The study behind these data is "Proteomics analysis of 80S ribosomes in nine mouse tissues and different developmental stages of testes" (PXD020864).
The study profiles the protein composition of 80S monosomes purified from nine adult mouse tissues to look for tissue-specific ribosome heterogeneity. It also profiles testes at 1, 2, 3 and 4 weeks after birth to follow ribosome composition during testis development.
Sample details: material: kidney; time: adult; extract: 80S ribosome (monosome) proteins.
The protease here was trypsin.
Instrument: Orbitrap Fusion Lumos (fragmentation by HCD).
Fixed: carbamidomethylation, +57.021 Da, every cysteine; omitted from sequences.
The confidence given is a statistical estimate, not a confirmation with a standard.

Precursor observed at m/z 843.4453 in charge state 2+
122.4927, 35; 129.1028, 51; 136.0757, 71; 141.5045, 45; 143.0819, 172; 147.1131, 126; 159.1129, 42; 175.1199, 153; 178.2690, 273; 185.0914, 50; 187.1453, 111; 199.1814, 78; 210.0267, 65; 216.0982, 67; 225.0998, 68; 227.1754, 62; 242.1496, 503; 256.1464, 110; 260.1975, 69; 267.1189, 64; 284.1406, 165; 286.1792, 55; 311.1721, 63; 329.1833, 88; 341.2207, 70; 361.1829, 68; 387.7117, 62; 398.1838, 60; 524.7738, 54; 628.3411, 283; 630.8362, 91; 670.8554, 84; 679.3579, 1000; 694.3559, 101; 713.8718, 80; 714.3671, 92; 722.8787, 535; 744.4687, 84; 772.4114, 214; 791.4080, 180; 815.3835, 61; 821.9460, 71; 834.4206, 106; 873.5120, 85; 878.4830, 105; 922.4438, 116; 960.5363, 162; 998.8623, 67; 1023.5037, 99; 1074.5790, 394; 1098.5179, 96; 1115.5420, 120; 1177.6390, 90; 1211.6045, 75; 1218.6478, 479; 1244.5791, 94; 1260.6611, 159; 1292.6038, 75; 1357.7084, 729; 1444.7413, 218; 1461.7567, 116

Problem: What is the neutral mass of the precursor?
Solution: The calculation (m/z − 1.00728) × 2 returns 1684.876 Da.

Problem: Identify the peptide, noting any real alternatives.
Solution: (carb)-VVSPWNSEDAKGLIK
Match probability: 85%
Alternative assignments: something unlisted 15%

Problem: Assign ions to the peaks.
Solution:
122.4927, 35 n/a; 129.1028, 51 y(1)-H2O+; 136.0757, 71 n/a; 141.5045, 45 n/a; 143.0819, 172 b(1)+; 147.1131, 126 y(1)+; 159.1129, 42 n/a; 175.1199, 153 n/a; 178.2690, 273 n/a; 185.0914, 50 int. SP; 187.1453, 111 n/a; 199.1814, 78 int. LI-CO; 210.0267, 65 n/a; 216.0982, 67 n/a; 225.0998, 68 n/a; 227.1754, 62 int. LI; 242.1496, 503 b(2)+; 256.1464, 110 int. PW-CO; 260.1975, 69 y(2)+; 267.1189, 64 n/a; 284.1406, 165 int. PW; 286.1792, 55 n/a; 311.1721, 63 b(3)-H2O+; 329.1833, 88 b(3)+; 341.2207, 70 n/a; 361.1829, 68 n/a; 387.7117, 62 n/a; 398.1838, 60 int. PWN; 524.7738, 54 n/a; 628.3411, 283 n/a; 630.8362, 91 y(11)++; 670.8554, 84 y(12)-NH3++; 679.3579, 1000 y(12)++; 694.3559, 101 n/a; 713.8718, 80 y(13)-H2O++; 714.3671, 92 y(13)-NH3++; 722.8787, 535 y(13)++; 744.4687, 84 y(7)+; 772.4114, 214 y(14)++; 791.4080, 180 n/a; 815.3835, 61 n/a; 821.9460, 71 n/a; 834.4206, 106 n/a; 873.5120, 85 y(8)+; 878.4830, 105 n/a; 922.4438, 116 n/a; 960.5363, 162 y(9)+; 998.8623, 67 n/a; 1023.5037, 99 n/a; 1074.5790, 394 y(10)+; 1098.5179, 96 n/a; 1115.5420, 120 n/a; 1177.6390, 90 n/a; 1211.6045, 75 n/a; 1218.6478, 479 n/a; 1244.5791, 94 n/a; 1260.6611, 159 y(11)+; 1292.6038, 75 n/a; 1357.7084, 729 y(12)+; 1444.7413, 218 y(13)+; 1461.7567, 116 n/a

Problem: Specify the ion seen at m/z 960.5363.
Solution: Identity of m/z 960.5363: y(9)+ - the last 9 residues (SEDAKGLIK), charge 1+.

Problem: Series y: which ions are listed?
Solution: y1, y2, y7, y8, y9, y10, y11, y12, y13 and y14.